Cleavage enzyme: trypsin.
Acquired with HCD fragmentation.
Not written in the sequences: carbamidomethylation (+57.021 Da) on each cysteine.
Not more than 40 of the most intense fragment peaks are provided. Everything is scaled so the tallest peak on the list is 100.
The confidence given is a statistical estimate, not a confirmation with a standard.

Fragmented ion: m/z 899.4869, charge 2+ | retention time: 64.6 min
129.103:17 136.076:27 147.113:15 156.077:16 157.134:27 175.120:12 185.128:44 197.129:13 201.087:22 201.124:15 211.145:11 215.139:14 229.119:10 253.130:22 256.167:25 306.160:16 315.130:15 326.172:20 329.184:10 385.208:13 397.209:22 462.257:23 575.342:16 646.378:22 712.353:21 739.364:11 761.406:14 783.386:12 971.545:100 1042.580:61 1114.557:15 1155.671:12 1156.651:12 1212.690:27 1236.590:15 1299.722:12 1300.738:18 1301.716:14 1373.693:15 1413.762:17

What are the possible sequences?
1. ALAENSGLAPIDALSDLK: very high, 99%

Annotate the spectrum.
129.10,y(1)-H2O
147.11,y(1)
157.13,a(2)
185.13,b(2)
201.09,AE internal
201.12,LS internal
211.15,PI internal
229.12,ID internal
256.17,b(3)
315.13,AEN internal
326.17,PID internal
329.18,SGLA internal
385.21,b(4)
397.21,APID internal
462.26,y(4)
575.34,y(5)
646.38,y(6)
739.36,b(8)-NH3
761.41,y(7)
971.55,y(9)
1042.58,y(10)
1155.67,y(11)
1212.69,y(12)
1299.72,y(13)
1413.76,y(14)

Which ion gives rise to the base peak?
Peak at m/z 971.545, assigned y(9): the last 9 residues (PIDALSDLK), charge 1+.

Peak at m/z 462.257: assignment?
Identity of m/z 462.257: y(4) - the last 4 residues (SDLK), charge 1+.

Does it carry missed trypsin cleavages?
None.